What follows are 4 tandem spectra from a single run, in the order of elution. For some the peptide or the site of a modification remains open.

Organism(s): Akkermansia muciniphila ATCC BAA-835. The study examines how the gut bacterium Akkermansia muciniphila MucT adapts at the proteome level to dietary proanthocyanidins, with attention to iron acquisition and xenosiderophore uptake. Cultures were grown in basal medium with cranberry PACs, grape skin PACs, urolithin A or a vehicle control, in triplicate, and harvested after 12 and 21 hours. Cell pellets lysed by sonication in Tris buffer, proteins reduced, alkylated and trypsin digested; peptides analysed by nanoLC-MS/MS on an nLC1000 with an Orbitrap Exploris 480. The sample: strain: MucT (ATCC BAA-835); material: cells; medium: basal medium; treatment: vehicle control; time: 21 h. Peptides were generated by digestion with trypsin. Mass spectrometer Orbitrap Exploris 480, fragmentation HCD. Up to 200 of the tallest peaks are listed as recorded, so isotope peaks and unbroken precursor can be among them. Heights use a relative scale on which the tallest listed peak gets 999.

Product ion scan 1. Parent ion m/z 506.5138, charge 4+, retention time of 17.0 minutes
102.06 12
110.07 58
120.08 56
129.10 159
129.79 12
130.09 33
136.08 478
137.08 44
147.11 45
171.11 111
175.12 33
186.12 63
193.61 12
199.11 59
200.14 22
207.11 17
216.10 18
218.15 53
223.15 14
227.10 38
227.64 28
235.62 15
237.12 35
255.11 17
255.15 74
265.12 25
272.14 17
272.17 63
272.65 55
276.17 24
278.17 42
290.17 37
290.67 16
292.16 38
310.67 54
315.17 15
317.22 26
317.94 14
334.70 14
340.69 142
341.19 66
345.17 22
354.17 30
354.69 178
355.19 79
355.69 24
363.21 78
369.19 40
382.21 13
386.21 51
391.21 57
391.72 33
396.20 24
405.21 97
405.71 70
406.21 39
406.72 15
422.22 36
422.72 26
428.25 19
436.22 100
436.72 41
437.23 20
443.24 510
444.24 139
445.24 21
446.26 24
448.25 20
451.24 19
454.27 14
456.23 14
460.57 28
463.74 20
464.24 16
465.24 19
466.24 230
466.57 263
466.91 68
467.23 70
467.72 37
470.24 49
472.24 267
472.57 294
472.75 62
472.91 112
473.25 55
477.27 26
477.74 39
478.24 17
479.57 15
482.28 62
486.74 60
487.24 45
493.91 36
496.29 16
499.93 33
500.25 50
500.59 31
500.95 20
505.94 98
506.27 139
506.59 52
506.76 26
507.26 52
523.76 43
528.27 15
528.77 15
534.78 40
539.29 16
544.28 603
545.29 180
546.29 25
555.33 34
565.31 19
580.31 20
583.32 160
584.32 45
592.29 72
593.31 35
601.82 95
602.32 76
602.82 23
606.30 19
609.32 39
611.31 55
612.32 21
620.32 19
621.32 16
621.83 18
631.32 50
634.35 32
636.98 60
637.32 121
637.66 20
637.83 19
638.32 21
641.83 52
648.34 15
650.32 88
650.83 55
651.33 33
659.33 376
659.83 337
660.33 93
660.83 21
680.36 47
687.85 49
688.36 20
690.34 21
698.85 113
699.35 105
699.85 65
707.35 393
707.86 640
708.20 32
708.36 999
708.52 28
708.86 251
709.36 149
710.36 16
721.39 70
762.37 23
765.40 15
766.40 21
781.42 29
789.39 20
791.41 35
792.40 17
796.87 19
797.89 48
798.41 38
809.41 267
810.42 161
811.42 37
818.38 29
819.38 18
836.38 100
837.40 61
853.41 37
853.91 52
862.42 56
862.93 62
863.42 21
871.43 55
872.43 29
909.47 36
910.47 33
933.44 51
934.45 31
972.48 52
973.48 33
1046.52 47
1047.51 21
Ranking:
#1 LGKEGYTNIHTQAYEVAK with an M+1 precursor - 0.99
Peak identities: y_1 = 147.11, y_2 = 218.15, y_3 = 317.22, y_4 = 446.26, y_5 = 609.32, y_6 = 680.36, y_6^2 = 340.69, y_8 = 909.47, y_9 = 1046.52, y_9^2 = 523.76, y_10^2 = 580.31, y_11^2 = 637.32, y_12^2 = 687.85, y_14^2 = 797.89, y_15^2 = 862.42, y_17^3 = 636.98, b_2 = 171.11, b_4 = 428.25, b_6 = 648.34, b_13^2 = 707.35, b_15^2 = 853.41, y_1-18 = 129.10, y_1-17 = 130.09, y_2-18 = 200.14, y_5-17 = 592.29, y_7-17 = 791.41, y_7-17^2 = 396.20, y_14-17^2 = 789.39, y_15-17^2 = 853.91, b_6-17 = 631.32, b_13-17^2 = 698.85, int GKE = 315.17, int TNIH = 466.24, imm E = 102.06, imm H = 110.07, imm Y = 136.08, imm Y M+1 = 137.08, y_6^2 M+1 = 341.19, b_13-17^2 M+1 = 699.35, b_13-17^2 M+2 = 699.85, y_15^2 M+1 = 862.93, y_8 M+1 = 910.47

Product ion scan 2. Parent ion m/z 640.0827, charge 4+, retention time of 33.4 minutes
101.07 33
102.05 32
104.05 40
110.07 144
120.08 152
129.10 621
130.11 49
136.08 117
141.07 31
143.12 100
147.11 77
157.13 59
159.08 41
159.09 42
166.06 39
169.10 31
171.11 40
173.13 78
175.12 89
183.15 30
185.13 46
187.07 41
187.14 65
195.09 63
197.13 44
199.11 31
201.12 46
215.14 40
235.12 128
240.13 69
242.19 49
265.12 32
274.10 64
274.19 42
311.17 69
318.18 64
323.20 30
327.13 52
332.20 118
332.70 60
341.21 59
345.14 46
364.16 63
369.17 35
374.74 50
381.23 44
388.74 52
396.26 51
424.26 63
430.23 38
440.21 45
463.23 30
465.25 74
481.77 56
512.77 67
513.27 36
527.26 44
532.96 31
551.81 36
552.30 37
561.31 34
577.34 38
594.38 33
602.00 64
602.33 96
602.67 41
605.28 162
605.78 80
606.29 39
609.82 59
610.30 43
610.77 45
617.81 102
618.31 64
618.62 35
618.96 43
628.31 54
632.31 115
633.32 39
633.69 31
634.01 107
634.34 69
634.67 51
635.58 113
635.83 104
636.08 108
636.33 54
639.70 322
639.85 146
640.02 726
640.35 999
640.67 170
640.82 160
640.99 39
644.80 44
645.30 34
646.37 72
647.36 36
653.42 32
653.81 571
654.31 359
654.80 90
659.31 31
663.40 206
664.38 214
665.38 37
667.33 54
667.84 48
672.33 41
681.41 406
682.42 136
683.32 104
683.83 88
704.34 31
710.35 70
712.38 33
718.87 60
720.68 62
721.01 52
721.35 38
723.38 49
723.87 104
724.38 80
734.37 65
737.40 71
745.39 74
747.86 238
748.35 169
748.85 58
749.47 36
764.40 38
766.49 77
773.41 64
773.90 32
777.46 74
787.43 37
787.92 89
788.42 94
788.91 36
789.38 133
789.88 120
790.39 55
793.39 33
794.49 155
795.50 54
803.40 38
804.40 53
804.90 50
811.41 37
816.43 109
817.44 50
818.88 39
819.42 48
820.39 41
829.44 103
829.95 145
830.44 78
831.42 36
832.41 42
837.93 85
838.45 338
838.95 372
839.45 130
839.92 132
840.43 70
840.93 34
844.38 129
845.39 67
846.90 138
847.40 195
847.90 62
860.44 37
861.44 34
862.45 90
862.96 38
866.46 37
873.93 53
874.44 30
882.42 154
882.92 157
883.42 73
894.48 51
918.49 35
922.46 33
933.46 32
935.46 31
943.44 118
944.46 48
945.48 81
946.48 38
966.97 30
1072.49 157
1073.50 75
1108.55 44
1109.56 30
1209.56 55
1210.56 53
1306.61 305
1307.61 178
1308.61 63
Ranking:
#1 QLRPVSIAN[Deamidated]GTIPHEVYSEFGGGK - 0.98
Peak identities: y_1 = 147.11, y_4 = 318.18, y_5 = 465.25, y_8 = 844.38, y_10 = 1072.49, y_11 = 1209.56, y_11^2 = 605.28, y_12 = 1306.61, y_12^2 = 653.81, y_13^2 = 710.35, y_15^2 = 789.38, y_16^2 = 846.90, y_17^2 = 882.42, b_5 = 594.38, b_6^2 = 341.21, b_7 = 794.49, b_23^3 = 804.40, y_1-18 = 129.10, y_12-18^2 = 644.80, b_3-17 = 381.23, b_5-17 = 577.34, b_6-18 = 663.40, b_6-17 = 664.38, b_6-18^2 = 332.20, b_6-17^2 = 332.70, b_7-17 = 777.46, b_7-18^2 = 388.74, b_8-18^2 = 424.26, b_9-18^2 = 481.77, a_1 = 101.07, a_7 = 766.49, precursor-18^4 = 635.58, precursor-17^4 = 635.83, int GT-18 = 141.07, int IA-28 = 157.13, int GT = 159.08, int SI-28 = 173.13, int IA = 185.13, int AN[Deamidated] = 187.07, int TI-28 = 187.14, int PV = 197.13, int SI = 201.12, int TI = 215.14, int PH = 235.12, int N[Deamidated]GT = 274.10, int AN[Deamidated]GT = 345.14, int PHE = 364.16, int PHEV = 463.23, imm E = 102.05, imm H = 110.07, imm F = 120.08, imm Y = 136.08, y_1-18 M+1 = 130.11, y_11^2 M+1 = 605.78, precursor-17^4 M+1 = 636.08, precursor-17^4 M+2 = 636.33, y_12-18^2 M+1 = 645.30, y_12^2 M+1 = 654.31, y_12^2 M+2 = 654.80, b_6-17 M+1 = 665.38, y_15^2 M+1 = 789.88, y_15^2 M+2 = 790.39, b_7 M+1 = 795.50, y_16^2 M+1 = 847.40, y_16^2 M+2 = 847.90, y_17^2 M+1 = 882.92, y_17^2 M+2 = 883.42, y_10 M+1 = 1073.50, y_11 M+1 = 1210.56, y_12 M+1 = 1307.61, y_12 M+2 = 1308.61

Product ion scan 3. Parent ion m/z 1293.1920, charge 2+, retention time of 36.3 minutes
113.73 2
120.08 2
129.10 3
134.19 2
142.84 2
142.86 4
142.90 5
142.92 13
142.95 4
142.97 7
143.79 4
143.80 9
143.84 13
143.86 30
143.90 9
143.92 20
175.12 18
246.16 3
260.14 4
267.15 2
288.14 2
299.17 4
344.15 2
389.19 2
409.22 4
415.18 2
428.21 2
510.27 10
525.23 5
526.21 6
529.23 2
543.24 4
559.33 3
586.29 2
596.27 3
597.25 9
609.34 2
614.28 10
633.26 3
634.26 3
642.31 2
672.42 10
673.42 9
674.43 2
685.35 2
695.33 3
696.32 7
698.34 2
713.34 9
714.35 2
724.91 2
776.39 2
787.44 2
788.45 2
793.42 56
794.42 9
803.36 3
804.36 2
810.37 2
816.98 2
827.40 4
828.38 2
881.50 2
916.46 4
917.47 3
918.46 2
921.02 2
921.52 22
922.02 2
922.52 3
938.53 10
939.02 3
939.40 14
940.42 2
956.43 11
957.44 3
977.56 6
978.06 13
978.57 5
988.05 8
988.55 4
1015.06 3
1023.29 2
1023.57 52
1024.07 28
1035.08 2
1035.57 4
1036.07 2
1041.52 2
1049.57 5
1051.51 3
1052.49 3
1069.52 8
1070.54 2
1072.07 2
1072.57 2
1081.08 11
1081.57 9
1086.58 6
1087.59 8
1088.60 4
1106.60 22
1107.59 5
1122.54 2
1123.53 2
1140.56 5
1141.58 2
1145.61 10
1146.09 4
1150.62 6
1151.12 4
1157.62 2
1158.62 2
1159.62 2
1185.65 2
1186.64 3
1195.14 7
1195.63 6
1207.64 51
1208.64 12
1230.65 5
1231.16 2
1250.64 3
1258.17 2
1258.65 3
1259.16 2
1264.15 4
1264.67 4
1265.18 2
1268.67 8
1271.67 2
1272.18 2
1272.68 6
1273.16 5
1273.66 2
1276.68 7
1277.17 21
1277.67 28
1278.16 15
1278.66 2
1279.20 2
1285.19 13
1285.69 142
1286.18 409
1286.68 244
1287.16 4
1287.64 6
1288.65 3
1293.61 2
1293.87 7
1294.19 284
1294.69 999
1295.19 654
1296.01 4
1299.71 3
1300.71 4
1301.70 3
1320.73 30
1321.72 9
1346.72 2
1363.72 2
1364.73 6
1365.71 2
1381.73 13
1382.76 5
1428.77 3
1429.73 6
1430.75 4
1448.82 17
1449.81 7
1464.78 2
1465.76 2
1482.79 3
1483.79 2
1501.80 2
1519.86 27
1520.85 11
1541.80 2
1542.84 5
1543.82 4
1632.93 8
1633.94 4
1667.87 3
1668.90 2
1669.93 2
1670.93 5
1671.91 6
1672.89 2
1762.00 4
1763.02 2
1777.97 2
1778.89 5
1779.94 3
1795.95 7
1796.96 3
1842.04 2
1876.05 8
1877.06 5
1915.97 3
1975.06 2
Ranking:
#1 C[Propionamide]ITEDLGIKLENVGIEDLGQAKR - 0.35
Peak identities: y_1 = 175.12, y_5 = 559.33, y_6 = 672.42, y_7 = 787.44, y_10 = 1086.58, y_11 = 1185.65, y_12 = 1299.71, y_13 = 1428.77, y_14 = 1541.80, y_15 = 1669.93, b_2 = 288.14, b_3 = 389.19, b_5 = 633.26, b_7 = 803.36, b_8 = 916.46, b_10 = 1157.62, b_11-18 = 1268.67, a_2 = 260.14, y_7 M+1 = 788.45, b_7 M+1 = 804.36, b_10 M+1 = 1158.62, b_10 M+2 = 1159.62, y_11 M+1 = 1186.64, y_12 M+1 = 1300.71, y_12 M+2 = 1301.70

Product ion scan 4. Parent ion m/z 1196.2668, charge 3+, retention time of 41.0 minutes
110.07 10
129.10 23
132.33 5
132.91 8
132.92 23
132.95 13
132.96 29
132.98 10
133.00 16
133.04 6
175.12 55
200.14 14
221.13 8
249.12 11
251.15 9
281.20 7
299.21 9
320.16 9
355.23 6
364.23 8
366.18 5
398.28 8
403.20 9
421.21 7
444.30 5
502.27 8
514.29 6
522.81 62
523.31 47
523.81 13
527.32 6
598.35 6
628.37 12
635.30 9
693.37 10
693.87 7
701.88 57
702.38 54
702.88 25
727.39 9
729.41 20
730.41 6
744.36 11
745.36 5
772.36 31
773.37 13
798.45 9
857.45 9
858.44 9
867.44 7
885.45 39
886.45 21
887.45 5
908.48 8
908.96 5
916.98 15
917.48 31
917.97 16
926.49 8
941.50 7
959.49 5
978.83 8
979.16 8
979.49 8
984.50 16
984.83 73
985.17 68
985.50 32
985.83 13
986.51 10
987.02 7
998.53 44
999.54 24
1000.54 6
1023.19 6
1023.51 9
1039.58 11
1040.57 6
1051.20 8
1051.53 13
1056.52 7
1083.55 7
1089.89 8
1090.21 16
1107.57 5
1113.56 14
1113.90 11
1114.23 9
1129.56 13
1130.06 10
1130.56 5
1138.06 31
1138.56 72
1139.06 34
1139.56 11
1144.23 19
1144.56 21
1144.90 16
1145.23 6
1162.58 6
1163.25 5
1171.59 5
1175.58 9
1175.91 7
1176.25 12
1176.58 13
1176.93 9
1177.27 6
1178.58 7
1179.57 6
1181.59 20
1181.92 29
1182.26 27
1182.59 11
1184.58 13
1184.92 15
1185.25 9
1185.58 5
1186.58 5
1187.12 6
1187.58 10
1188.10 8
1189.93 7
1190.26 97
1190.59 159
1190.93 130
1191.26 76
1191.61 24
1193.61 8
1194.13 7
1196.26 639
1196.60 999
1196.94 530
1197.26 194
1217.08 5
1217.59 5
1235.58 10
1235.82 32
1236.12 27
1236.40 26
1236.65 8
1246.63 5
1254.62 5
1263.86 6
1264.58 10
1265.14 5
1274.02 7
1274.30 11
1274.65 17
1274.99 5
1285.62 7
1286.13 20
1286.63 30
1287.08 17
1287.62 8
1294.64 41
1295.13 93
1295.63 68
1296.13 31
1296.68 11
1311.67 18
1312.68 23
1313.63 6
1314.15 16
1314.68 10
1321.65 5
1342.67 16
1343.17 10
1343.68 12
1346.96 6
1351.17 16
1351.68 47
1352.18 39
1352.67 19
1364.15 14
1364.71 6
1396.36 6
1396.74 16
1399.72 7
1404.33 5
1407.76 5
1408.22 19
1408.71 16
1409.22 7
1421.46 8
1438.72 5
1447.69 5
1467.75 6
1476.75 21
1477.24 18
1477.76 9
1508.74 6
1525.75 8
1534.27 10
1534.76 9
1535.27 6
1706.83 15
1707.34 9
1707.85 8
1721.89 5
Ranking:
#1 TFATVDHIIPTDNQ[Deamidated]AEPFADATADAMIRELRR - 0.40
#2 TFATVDHIIPTDNQAEPFADATADAMIRELRR with an M+1 precursor - 0.30
#3 TFATVDHIIPTDN[Deamidated]QAEPFADATADAMIRELRR - 0.15
Peak identities, assuming the first: y_1 = 175.12, y_3 = 444.30, y_8^2 = 522.81, y_12^2 = 701.88, y_16^2 = 916.98, y_20^2 = 1138.56, y_23^2 = 1295.13, y_24^2 = 1351.68, y_25^2 = 1408.22, y_26^2 = 1476.75, y_27^2 = 1534.27, y_30^3 = 1113.56, y_31^3 = 1162.58, b_2 = 249.12, b_3 = 320.16, b_4 = 421.21, b_6 = 635.30, b_7 = 772.36, b_8 = 885.45, b_9 = 998.53, b_12 = 1311.67, b_31^2 = 1706.83, y_8-17^2 = 514.29, y_11-17 = 1314.68, y_12-17^2 = 693.37, y_16-17^2 = 908.48, y_20-18^2 = 1129.56, y_21-17^2 = 1187.58, y_23-18^2 = 1286.13, y_24-18^2 = 1342.67, y_25-17^2 = 1399.72, y_26-18^2 = 1467.75, y_27-17^2 = 1525.75, b_4-18 = 403.20, b_5-18 = 502.27, b_8-18 = 867.44, a_2 = 221.13, a_7 = 744.36, a_8 = 857.45, precursor-18^3 = 1190.26, precursor^3 = 1196.26, int HI = 251.15, int HII = 364.23, int DHI = 366.18, imm H = 110.07, y_8^2 M+1 = 523.31, y_8^2 M+2 = 523.81, y_12-17^2 M+1 = 693.87, y_12^2 M+1 = 702.38, y_12^2 M+2 = 702.88, a_7 M+1 = 745.36, b_7 M+1 = 773.37, b_8 M+1 = 886.45, b_8 M+2 = 887.45, y_16^2 M+1 = 917.48, y_16^2 M+2 = 917.97, b_9 M+1 = 999.54, b_9 M+2 = 1000.54, y_30^3 M+1 = 1113.90, y_30^3 M+2 = 1114.23, y_20-18^2 M+1 = 1130.06, y_20-18^2 M+2 = 1130.56, y_20^2 M+1 = 1139.06, y_20^2 M+2 = 1139.56, precursor-18^3 M+1 = 1190.59, precursor-18^3 M+2 = 1190.93, precursor-18^3 M+3 = 1191.26, y_23-18^2 M+1 = 1286.63, y_23^2 M+1 = 1295.63, y_23^2 M+2 = 1296.13, b_12 M+1 = 1312.68, y_24-18^2 M+1 = 1343.17, y_24-18^2 M+2 = 1343.68, y_24^2 M+1 = 1352.18, y_25^2 M+1 = 1408.71, y_25^2 M+2 = 1409.22, y_26^2 M+1 = 1477.24, y_27^2 M+1 = 1534.76, y_27^2 M+2 = 1535.27, b_31^2 M+1 = 1707.34, b_31^2 M+2 = 1707.85